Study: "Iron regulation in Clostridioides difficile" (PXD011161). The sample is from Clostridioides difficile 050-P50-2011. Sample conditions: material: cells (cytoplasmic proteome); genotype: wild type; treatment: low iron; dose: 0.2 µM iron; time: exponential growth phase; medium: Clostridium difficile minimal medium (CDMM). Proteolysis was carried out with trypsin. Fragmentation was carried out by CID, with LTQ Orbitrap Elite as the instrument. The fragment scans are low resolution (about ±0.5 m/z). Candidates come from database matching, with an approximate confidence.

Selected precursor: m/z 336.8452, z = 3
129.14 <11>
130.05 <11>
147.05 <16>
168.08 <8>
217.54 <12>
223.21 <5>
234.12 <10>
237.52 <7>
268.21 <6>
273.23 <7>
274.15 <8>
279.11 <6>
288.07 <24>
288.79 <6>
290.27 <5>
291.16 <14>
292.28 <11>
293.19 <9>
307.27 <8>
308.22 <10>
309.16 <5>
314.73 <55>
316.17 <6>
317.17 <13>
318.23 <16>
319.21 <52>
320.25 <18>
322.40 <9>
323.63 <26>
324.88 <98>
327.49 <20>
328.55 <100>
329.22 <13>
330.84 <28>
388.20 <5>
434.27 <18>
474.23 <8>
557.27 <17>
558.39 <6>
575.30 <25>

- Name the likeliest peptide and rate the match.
  DKTETVTSK, probability 99%

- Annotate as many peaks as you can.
  129.14  y1-H2O
130.05  y1-NH3
147.05  y1
168.08  y3++
217.54  y4++
234.12  y2
237.52  b4++
268.21  y5++
288.07  b5++
317.17  a3 or y3-H2O
318.23  y3-NH3
388.20  b7++
434.27  y4
474.23  b4
557.27  b5-H2O
558.39  b5-H2O 13C
575.30  b5

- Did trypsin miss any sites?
  The chain stayed uncut after K2, which makes 1.

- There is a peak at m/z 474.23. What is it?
  You are looking at b4 at m/z 474.23, which corresponds to the first 4 residues (DKTE), charge 1+.

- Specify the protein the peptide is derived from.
  S-layer protein (NCTC13307_04855, A0A381KME7), residues 171 to 179.

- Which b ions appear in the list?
  b4, b5 and b7.